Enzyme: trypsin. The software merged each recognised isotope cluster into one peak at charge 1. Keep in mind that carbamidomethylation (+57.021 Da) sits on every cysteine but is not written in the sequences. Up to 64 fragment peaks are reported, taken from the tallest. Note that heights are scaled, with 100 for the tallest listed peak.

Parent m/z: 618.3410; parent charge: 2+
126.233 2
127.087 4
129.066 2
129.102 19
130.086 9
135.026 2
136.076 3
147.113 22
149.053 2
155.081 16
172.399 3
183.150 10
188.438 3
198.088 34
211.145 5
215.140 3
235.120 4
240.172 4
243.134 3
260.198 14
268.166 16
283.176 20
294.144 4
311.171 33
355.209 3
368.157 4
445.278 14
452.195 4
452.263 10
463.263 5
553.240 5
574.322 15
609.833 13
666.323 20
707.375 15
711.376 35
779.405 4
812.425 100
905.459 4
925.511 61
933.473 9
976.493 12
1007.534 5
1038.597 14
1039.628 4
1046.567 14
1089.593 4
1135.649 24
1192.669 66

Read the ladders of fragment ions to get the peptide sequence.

Precursor record: m/z 618.3410 | charge 2+ | neutral mass 1234.667 Da.

From a start of water plus a proton (19.018), the y ions read from the C-terminal end:
y1 147.113: +128.095 = K
y2 260.198: +113.085 = L/I
y4 445.278: +185.080 = tentatively A + N, or G + Q, order unknown
y5 574.322: +129.044 = E
y6 711.376: +137.054 = H
y7 812.425: +101.049 = T
y8 925.511: +113.086 = L/I
y9 1038.597: +113.086 = L/I
y10 1135.649: +97.052 = P
Between the last y ion and the whole peptide (MH+): 100.03 = G with the terminal +43.01

b ladder from the N-terminus, baseline proton = 1.007:
b? 198.088: +197.081 = a gap of unknown composition
b? 311.171: +113.083 = L/I
b? 905.459: +594.288 = a gap of unknown composition
b? 976.493: +71.034 = A
MH+ less water exceeds the last b ion by 241.17, corresponding to tentatively K + L/I, order unknown

The complement of y 445.278 lies 114.05 from b 905.459: N

[Carbamyl]-GPLLTHENALK, calculated mass 1234.667 Da, is the peptide that was matched. Caveat: nothing in these steps tells L from I.

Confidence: strong, 85%
Assigned peaks: y1-H2O (129.102), y1-NH3 (130.086), y1 (147.113), PL-CO internal (183.150), b2 (198.088), PL internal (211.145), LT internal (215.140), y2 (260.198), a3 (283.176), b3 (311.171), THE internal (368.157), y4 (445.278), y8++ (463.263), y5 (574.322), precursor-NH3++ (609.833), y6 (711.376), y7 (812.425), b8 (905.459), y8 (925.511), b9 (976.493), y9 (1038.597), y10 (1135.649)